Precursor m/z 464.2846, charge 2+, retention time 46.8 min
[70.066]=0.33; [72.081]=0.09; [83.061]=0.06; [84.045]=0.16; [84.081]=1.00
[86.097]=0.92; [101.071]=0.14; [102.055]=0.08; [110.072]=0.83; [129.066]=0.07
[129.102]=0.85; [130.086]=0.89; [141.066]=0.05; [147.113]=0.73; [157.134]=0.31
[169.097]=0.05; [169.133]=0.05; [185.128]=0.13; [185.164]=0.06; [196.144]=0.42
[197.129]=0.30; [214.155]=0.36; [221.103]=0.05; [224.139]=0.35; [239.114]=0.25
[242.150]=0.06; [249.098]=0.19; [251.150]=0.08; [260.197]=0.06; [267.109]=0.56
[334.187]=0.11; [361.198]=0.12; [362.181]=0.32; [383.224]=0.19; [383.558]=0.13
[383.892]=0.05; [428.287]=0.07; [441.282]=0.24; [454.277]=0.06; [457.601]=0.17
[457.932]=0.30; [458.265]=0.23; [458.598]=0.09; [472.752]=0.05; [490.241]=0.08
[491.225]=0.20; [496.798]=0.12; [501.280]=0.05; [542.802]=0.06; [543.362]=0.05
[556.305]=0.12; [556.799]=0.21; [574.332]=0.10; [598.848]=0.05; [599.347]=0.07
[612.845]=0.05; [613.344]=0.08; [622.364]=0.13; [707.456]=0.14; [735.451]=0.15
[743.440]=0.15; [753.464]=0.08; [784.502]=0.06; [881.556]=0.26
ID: AIAEAILAR 55%
Ion assignments: 86.097 L/I immonium | 157.134 a(2) | 84.045 E-H2O immonium | 735.451 b(8)-H2O | 743.440 y(7) | 185.128 b(2) | 753.464 b(8) | 102.055 E immonium | 543.362 y(5)

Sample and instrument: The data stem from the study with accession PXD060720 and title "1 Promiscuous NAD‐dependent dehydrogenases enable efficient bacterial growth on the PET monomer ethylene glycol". Material from Paracoccus denitrificans SD1 was analysed. Recorded for this sample: material: cells. For digestion, trypsin was used. MS/MS on Orbitrap Exploris 480, fragmentation by HCD.